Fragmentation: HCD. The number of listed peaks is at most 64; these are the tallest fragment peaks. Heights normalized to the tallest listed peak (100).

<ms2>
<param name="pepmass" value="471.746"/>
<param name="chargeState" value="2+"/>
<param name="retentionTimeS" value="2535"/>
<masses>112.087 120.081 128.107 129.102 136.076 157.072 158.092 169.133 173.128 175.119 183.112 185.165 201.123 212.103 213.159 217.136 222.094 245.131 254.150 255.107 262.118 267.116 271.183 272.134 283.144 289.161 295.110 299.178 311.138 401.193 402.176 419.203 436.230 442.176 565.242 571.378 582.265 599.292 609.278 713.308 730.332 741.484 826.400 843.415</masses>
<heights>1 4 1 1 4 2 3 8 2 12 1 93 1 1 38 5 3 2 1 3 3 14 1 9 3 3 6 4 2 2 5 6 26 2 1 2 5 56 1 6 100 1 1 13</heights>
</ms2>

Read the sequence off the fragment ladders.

The uncharged mass of the precursor at m/z 471.746 (2+) is 941.477 Da.

The y ions, taken from the C-terminus, build up from water plus a proton (19.018):
y1 175.119: +156.101 = R
y2 289.161: +114.042 = N
y3 436.230: +147.069 = F
y4 599.292: +163.062 = Y
y5 730.332: +131.040 = M
y6 843.415: +113.083 = L/I
MH+ exceeds the last y ion by 99.07, corresponding to V

VLMYFNR matches; calculated mass 941.479 Da. The steps do not tell L from I, so the letters chosen there are not shown by the ladders.

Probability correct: 0.99
Assignments: 730.332 -> y5, 185.165 -> a2, 599.292 -> y4, 213.159 -> b2, 436.230 -> y3, 267.116 -> internal MY-CO, 843.415 -> y6, 175.119 -> y1, 272.134 -> y2-NH3, 419.203 -> y3-NH3, 713.308 -> y5-NH3, 295.110 -> internal MY, 217.136 -> internal LM-CO, 582.265 -> y4-NH3, 120.081 -> immonium F, 136.076 -> immonium Y, 158.092 -> y1-NH3, 262.118 -> internal FN, 283.144 -> internal YF-CO, 289.161 -> y2, 311.138 -> internal YF, 442.176 -> internal MYF, 245.131 -> internal LM, 112.087 -> immonium R-NH3